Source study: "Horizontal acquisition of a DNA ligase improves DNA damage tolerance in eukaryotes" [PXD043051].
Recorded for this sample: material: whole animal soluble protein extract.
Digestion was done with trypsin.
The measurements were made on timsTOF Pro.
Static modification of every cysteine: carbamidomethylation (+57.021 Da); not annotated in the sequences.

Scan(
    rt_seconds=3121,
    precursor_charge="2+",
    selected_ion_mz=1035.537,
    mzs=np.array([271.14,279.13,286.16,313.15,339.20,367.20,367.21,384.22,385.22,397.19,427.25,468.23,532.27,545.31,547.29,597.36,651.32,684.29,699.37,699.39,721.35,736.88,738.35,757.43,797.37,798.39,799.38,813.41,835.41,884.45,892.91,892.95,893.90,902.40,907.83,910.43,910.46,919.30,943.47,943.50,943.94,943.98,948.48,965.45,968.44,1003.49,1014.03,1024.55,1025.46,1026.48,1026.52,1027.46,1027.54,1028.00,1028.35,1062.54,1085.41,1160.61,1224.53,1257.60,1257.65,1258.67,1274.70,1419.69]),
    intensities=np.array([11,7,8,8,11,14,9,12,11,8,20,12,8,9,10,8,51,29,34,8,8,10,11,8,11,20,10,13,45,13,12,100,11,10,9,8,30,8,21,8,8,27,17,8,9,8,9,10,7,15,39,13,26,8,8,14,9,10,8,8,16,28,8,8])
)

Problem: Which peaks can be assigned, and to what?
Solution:
313.15 → int TNP
684.29 → y6
699.37 → b8
736.88 → y13^2
797.37 → y7
813.41 → b9
835.41 → y16-H2O^2
884.45 → y17-NH3^2
892.95 → y17^2
910.46 → b10
943.47 → y18^2
943.98 → y18^2+i
948.48 → b19^2
1026.52 → p-H2O^2
1160.61 → b12
1257.65 → y11

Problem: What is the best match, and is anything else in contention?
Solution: ALTPGSATNPHLLLSGSYDR (99%)

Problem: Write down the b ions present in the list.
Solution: b8, b9, b10, b12 and b19.

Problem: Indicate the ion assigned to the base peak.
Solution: m/z 892.95 is assigned as y17^2, that is, the last 17 residues (PGSATNPHLLLSGSYDR), charge 2+.